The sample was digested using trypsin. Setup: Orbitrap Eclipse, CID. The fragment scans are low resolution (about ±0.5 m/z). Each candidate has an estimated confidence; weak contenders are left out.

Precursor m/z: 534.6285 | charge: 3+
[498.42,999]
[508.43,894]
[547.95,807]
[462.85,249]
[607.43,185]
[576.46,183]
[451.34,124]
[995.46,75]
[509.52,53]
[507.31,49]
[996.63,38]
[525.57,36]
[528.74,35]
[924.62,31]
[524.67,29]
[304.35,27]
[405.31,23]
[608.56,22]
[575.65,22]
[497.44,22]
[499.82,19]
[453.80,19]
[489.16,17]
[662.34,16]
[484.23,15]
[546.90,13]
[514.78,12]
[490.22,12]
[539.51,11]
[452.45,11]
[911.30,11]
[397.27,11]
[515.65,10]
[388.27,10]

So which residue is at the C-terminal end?
K (lysine).

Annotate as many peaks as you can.
y1 451.34, y2 508.43, y3 607.43, y3^2+ 304.35, b3 662.34, b4^2+ 405.31, b5 924.62, b5^2+ 462.85, b6 995.46, b6^2+ 498.42, b7^2+ 547.95, b8^2+ 576.46, prec-H2O^3+ 528.74, y1 isotope 452.45, y2 isotope 509.52, y3 isotope 608.56, b6 isotope 996.63

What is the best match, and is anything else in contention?
(+304.21)-EVEM(+15.99)DAVGK(+304.21)
Estimated probability: 0.99

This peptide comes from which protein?
Carbamoyl-phosphate synthase [ammonia], mitochondrial (Cps1, Q8C196), residues 1175 to 1183.

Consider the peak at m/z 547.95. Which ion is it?
mz=547.95; ion=b7^2+; description=the first 7 residues (EVEMDAV), charge 2+

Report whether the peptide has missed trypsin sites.
None.